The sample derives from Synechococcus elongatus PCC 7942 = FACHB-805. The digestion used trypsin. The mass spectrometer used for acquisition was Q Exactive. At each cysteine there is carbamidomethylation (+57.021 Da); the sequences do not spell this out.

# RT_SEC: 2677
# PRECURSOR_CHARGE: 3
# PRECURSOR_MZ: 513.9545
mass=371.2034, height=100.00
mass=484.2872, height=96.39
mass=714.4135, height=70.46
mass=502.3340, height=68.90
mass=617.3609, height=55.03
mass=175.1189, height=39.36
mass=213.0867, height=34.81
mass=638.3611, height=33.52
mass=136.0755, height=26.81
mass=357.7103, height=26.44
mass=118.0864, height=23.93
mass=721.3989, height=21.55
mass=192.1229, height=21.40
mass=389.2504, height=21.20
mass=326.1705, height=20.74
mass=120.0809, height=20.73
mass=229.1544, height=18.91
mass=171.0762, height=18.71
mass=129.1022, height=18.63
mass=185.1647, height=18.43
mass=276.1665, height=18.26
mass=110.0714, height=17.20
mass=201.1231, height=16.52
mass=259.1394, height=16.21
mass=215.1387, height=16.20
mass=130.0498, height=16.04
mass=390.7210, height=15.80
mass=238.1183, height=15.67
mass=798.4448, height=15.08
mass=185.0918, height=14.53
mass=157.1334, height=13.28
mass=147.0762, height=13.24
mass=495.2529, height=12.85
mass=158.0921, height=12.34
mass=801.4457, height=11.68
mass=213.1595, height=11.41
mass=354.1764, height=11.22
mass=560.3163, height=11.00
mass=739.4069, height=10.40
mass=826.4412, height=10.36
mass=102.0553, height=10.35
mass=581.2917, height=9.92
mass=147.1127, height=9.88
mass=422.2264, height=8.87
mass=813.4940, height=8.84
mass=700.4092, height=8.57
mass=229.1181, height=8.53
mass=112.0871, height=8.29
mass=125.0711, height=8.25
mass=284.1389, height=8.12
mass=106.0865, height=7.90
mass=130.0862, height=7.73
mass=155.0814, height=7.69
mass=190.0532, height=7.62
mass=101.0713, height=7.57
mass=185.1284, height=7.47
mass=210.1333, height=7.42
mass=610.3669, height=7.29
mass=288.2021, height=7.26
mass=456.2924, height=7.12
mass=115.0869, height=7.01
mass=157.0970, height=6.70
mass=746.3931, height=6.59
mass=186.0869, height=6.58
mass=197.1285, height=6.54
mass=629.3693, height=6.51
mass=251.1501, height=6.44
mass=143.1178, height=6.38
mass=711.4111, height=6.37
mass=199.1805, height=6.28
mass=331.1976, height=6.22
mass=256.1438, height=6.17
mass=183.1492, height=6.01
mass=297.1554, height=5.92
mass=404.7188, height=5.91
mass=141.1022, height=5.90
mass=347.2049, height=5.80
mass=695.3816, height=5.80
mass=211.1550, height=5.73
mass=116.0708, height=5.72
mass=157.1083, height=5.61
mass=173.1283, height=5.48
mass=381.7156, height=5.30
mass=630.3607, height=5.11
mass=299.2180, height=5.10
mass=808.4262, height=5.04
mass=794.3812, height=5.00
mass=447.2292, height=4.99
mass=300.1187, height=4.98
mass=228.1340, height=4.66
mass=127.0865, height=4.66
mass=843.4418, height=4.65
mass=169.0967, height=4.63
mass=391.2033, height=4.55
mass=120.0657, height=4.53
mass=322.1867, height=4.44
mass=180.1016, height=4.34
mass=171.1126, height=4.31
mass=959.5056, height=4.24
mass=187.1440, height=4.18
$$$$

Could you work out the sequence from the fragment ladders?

The precursor sits at m/z 513.9545 with charge 3+, so the neutral mass is 1538.842 Da.

y ladder from the C-terminus, baseline water + proton = 19.018:
y1 175.1189: +156.1011 = R
y2 276.1665: +101.0476 = T
y3 389.2504: +113.0839 = L/I
y4 502.3340: +113.0836 = L/I
y5 617.3609: +115.0269 = D
y6 714.4135: +97.0526 = P
y7 801.4457: +87.0322 = S
y9 959.5056: +158.0599 = maybe A + S, or G + T; order not shown
Delta (MH+ - last y): 580.34 = an unassigned stretch

Take a proton (1.007) as the start and read the b series from the N-terminus:
b(n) 371.2034: +370.1961 = an unassigned stretch
b(n) 484.2872: +113.0838 = L/I
b(n) 638.3611: +154.0739 = maybe G + P; order not shown
b(n) 739.4069: +101.0458 = T
b(n) 826.4412: +87.0343 = S

Joining the ladders at b 484.2872 and y 959.5056: 97.06 = P
Joining the ladders at b 638.3611 and y 959.5056: 57.01 = G

The steps fix (370.1961 Da)LPGTSPDLLTR, where a mass stands for residues that they leave open. L stands for leucine or isoleucine, which have the same mass.

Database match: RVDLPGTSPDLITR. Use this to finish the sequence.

The gap of 370.1961 is RVD, calculated 370.196.
Whole peptide: calculated 1538.842 Da, measured 1538.842.

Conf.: 99%
Peaks accounted for:
ion	m/z
y1	175.1189
y2	276.1665
y3	389.2504
y4	502.3340
y5	617.3609
y6	714.4135
y6++	357.7103
y7	801.4457
y9	959.5056
b3	371.2034
b4	484.2872
b6	638.3611
b7	739.4069
b8	826.4412
y1-H2O	157.1083
y1-NH3	158.0921
y2-NH3	259.1394
b2-NH3++	120.0809
b3-NH3	354.1764
b7-H2O	721.3989
b8-H2O	808.4262
b8-H2O++	404.7188
a4	456.2924
a6	610.3669
a7	711.4111
a8	798.4448
PG-CO internal	127.0865
PG internal	155.0814
SP-CO internal	157.0970
SP internal	185.0918
IT-CO internal	187.1440
IT-H2O internal	197.1285
DL-CO internal	201.1231
PD internal	213.0867
IT internal	215.1387
DL internal	229.1181
SPD internal	300.1187
DLP internal	326.1705
immonium R-NH3	112.0871